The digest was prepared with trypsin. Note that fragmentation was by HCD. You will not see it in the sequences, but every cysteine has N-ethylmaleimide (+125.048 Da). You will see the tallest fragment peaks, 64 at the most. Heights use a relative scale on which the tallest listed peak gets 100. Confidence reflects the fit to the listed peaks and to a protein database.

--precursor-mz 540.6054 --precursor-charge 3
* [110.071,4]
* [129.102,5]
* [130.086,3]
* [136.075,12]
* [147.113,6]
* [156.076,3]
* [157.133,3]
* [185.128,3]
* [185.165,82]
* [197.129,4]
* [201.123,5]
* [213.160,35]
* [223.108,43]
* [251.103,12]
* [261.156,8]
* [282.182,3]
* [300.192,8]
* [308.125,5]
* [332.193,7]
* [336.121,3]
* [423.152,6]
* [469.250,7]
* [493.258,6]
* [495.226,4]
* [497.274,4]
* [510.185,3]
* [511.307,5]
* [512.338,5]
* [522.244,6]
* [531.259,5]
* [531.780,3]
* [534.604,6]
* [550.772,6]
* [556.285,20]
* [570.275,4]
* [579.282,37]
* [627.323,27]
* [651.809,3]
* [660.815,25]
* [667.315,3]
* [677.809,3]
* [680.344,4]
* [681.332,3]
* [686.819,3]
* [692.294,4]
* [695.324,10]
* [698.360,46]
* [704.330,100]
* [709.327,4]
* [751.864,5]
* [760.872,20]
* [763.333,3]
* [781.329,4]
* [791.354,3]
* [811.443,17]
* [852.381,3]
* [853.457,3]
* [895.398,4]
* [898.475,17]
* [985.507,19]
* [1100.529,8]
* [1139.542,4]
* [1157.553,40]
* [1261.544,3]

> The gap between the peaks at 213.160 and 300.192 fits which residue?
The gap comes to 87.032. The residue that fits is serine (S), residue mass 87.032.

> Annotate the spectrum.
147.11 -> y1 +K, 261.16 -> y2 +N, 332.19 -> y3 +A, 469.25 -> y4 +H, 556.29 -> y5 +S, 627.32 -> y6 +A, 698.36 -> y7 +A, 811.44 -> y8 +L, 898.48 -> y9 +S, 985.51 -> y10 +S, 493.26 -> y10²⁺, 1100.53 -> y11 +D, 550.77 -> y11²⁺, 1157.55 -> y12 +G, 579.28 -> y12²⁺, 660.82 -> y13²⁺ +Y, 704.33 -> y14²⁺ +S, 760.87 -> y15²⁺ +L, 213.16 -> b2 +VL, 300.19 -> b3 +S, 129.10 -> y1-H2O, 130.09 -> y1-NH3, 681.33 -> y7-NH3, 1139.54 -> y12-H2O, 570.28 -> y12-H2O²⁺, 651.81 -> y13-H2O²⁺, 695.32 -> y14-H2O²⁺, 751.86 -> y15-H2O²⁺, 282.18 -> b3-H2O, 791.35 -> b8-H2O, 185.17 -> a2, 534.60 -> parent-H2O³⁺, 157.13 -> LA-CO internal, 185.13 -> LA internal, 201.12 -> LS internal, 223.11 -> SY-CO internal, 251.10 -> SY internal, 308.13 -> SYG internal, 336.12 -> YGD internal, 423.15 -> SYGD internal, 110.07 -> Imm-H, 136.08 -> Imm-Y

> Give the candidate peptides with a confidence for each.
VLSYGDSSLAASHANK (confidence 99%)

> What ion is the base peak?
The ion y14²⁺ accounts for m/z 704.330: the last 14 residues (SYGDSSLAASHANK), charge 2+.

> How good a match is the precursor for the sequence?
Error in ppm: -0.4 (calculated m/z 540.6056).